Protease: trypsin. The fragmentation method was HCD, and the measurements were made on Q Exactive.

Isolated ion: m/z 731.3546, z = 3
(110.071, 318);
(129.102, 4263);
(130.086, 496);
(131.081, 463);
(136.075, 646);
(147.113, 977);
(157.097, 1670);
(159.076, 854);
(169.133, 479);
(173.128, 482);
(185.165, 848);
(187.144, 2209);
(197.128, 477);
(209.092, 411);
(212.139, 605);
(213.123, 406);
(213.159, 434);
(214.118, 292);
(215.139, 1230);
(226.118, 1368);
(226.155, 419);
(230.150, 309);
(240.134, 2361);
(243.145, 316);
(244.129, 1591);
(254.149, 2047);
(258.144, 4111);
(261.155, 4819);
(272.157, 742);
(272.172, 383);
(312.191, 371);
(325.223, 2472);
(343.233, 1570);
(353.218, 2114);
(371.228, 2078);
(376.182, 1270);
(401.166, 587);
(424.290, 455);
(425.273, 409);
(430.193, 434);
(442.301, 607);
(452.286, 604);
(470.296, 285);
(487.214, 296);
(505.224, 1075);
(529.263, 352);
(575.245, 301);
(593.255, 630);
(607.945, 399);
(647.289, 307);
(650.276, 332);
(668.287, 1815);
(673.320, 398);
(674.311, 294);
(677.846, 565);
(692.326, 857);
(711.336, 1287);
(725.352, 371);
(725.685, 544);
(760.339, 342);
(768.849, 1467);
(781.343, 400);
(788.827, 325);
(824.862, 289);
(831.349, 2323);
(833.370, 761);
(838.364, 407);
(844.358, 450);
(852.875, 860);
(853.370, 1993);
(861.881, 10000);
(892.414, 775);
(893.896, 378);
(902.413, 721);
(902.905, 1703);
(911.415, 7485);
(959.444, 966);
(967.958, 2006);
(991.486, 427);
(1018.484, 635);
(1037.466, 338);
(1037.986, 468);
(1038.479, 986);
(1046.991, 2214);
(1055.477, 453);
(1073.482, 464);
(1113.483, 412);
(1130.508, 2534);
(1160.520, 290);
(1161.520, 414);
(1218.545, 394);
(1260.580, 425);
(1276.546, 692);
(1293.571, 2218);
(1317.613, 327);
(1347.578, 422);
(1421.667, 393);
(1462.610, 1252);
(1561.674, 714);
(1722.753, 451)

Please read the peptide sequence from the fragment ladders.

The neutral mass is 2191.042 Da for the 3+ precursor at m/z 731.3546.

y ladder as read from the C-terminus, with water plus a proton (19.018) as the base:
y1 147.113: +128.095 = K
y2 261.155: +114.042 = N
y3 376.182: +115.027 = D
y4 505.224: +129.042 = E
y5 668.287: +163.063 = Y
y6 831.349: +163.062 = Y
y7 959.444: +128.095 = K
y8 1073.482: +114.038 = N
y9 1130.508: +57.026 = G
y10 1293.571: +163.063 = Y
y11 1421.667: +128.096 = K
y ion 1722.753: +301.086 = a gap, left open
The gap from the last y ion to the whole peptide (MH+) is 469.30, which corresponds to a gap, left open

The b ladder begins at 1.007 (a proton) and is read from the N-terminus:
b ion 157.097: +156.090 = maybe R, or G + V; order not shown
b ion 258.144: +101.047 = T
b ion 371.228: +113.084 = L/I
b ion 470.296: +99.068 = V

What the steps support is <gap 156.090>TLV<gap 301.086>KYGNKYYEDNK; they leave the rest open. L stands for leucine or isoleucine, which have the same mass.

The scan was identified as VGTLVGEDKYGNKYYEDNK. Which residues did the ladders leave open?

156.090 Da is VG, whose residues add up to 156.090.
301.086 Da is GED, whose residues add up to 301.091.
The whole peptide comes to 2191.043 Da, against 2191.042 measured.

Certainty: confident
What each peak is: 861.881 = y14^2+, 911.415 = y15^2+, 261.155 = y2, 129.102 = a2, 258.144 = b3, 1130.508 = y9, 240.134 = b3-H2O, 831.349 = y6, 1293.571 = y10, 1046.991 = y18^2+, 187.144 = internal TL-CO, 353.218 = b4-H2O, 371.228 = b4, 254.149 = internal GTL-H2O, 967.958 = y16^2+, 853.370 = y14-NH3^2+, 668.287 = y5, 902.905 = y15-NH3^2+, 157.097 = b2, 244.129 = y2-NH3, 343.233 = a4, 768.849 = y12^2+, 711.336 = y11^2+, 376.182 = y3, 215.139 = internal TL, 505.224 = y4, 1038.479 = y18-NH3^2+, 147.113 = y1, 959.444 = y7, 852.875 = y14-H2O^2+, 159.076 = internal GT, 185.165 = internal LV-CO, 833.370 = y13^2+, 272.157 = internal GTL, 902.413 = y15-H2O^2+, 1276.546 = y10-NH3, 136.075 = immonium Y, 1018.484 = y17^2+, 442.301 = a5, 452.286 = b5-H2O, 401.166 = internal VGED, 725.685 = parent-H2O^3+ 13C, 130.086 = y1-NH3, 197.128 = internal TL-H2O, 1037.986 = y18-H2O^2+, 1073.482 = y8, 131.081 = y2^2+, 1055.477 = y8-H2O, 1722.753 = y14, 430.193 = internal GEDK, 213.159 = internal LV, 1113.483 = y9-NH3, 1421.667 = y11, 725.352 = parent-H2O^3+, 760.339 = y12-NH3^2+, 650.276 = y5-H2O, 243.145 = y2-H2O, 230.150 = a3, 647.289 = y10^2+, 487.214 = y4-H2O, 824.862 = y13-NH3^2+, 470.296 = b5